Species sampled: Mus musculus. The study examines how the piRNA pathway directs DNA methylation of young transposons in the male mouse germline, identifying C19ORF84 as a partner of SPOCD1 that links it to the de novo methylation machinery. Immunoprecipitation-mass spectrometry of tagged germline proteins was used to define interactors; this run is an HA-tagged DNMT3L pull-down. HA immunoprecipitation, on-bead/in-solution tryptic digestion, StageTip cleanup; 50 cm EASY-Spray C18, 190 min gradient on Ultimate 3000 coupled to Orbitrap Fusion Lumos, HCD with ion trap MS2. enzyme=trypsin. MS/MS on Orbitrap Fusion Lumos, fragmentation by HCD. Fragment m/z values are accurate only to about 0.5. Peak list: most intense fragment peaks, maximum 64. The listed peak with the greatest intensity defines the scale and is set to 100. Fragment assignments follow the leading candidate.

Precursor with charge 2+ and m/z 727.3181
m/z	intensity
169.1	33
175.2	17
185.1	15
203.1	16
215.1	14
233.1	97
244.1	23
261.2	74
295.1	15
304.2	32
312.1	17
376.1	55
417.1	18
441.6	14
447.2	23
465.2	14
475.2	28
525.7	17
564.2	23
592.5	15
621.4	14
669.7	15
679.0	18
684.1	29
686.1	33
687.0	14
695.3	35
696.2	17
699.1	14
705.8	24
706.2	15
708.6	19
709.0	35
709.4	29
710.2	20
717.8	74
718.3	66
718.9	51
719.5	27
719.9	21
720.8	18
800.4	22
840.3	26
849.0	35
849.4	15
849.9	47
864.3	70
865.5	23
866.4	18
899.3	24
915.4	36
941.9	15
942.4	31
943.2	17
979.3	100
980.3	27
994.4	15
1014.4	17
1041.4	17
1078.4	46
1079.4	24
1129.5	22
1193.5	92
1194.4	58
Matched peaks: y1 = 175.2, a2 = 233.1, b2 = 261.2, y2 = 304.2, b3 = 376.1, y3 = 417.1, a4 = 447.2, b4 = 475.2, y4 = 564.2, prec-H2O²⁺ = 718.3, y7 = 864.3, y8 = 979.3, y8+i = 980.3, y9 = 1078.4, y9+i = 1079.4, y10 = 1193.5, y10+i = 1194.4
Candidates, best first:
1. M(ox)LDVDGNEM(ox)IER (prob. 0.99)
Calculated mass: 1452.6225 Da | Precursor mass error: -0.6 ppm | Explained intensity: 44% | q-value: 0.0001 | Taxon: Mus musculus | Order taken from the database: M1-L2, G6-E8